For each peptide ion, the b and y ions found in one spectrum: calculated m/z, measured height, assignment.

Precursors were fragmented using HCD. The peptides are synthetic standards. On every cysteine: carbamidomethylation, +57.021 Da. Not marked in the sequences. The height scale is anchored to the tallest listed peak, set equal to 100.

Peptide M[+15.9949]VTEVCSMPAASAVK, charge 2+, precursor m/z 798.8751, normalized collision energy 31
147.113 <11>[y1] 246.181 <9>[y2] 247.111 <79>[b2] 317.218 <3>[y3] 348.159 <31>[b3] 404.250 <21>[y4]
475.287 <12>[y5] 477.201 <38>[b4] 511.244 <3>[y10++] 576.270 <12>[b5] 643.377 <100>[y7] 774.418 <21>[y8]
861.450 <38>[y9] 1021.481 <95>[y10] 1120.549 <46>[y11] 1249.592 <29>[y12] 1350.639 <49>[y13]

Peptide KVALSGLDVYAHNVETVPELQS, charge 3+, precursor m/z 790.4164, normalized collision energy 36
106.050 <17>[y1] 228.171 <22>[b2] 234.108 <77>[y2] 299.208 <19>[b3] 347.193 <22>[y3] 412.292 <25>[b4]
499.324 <14>[b5] 556.345 <8>[b6] 573.288 <94>[y5] 627.846 <31>[b12++] 669.429 <9>[b7] 684.867 <100>[b13++]
734.401 <76>[b14++] 784.456 <19>[b8] 798.923 <77>[b15++] 849.446 <63>[b16++] 883.525 <18>[b9] 898.981 <48>[b17++]
1012.028 <15>[b19++] 1046.588 <11>[b10] 1117.625 <23>[b11]

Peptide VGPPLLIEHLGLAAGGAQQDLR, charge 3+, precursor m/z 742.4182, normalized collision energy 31
157.097 <13>[b2] 175.119 <18>[y1] 254.150 <7>[b3] 288.203 <63>[y2] 330.177 <3>[y5++] 351.203 <2>[b4]
365.696 <3>[y6++] 394.206 <3>[y7++] 403.230 <7>[y3] 422.717 <4>[y8++] 464.287 <5>[b5] 478.782 <2>[b9++]
531.289 <13>[y4] 550.296 <6>[y11++] 563.835 <6>[b11++] 577.371 <4>[b6] 659.347 <17>[y5] 703.879 <9>[y14++]
730.384 <13>[y6] 748.435 <2>[b16++] 768.400 <5>[y15++] 787.406 <29>[y7] 819.497 <2>[b8] 824.942 <9>[y16++]
844.427 <100>[y8] 881.484 <11>[y17++] 915.464 <81>[y9] 938.026 <7>[y18++] 986.501 <94>[y10] 1035.079 <9>[y20++]
1063.589 <11>[y21++] 1069.641 <7>[b10] 1099.585 <18>[y11] 1126.662 <5>[b11] 1156.607 <50>[y12] 1239.746 <4>[b12]
1269.691 <15>[y13] 1406.750 <7>[y14] 1535.792 <5>[y15]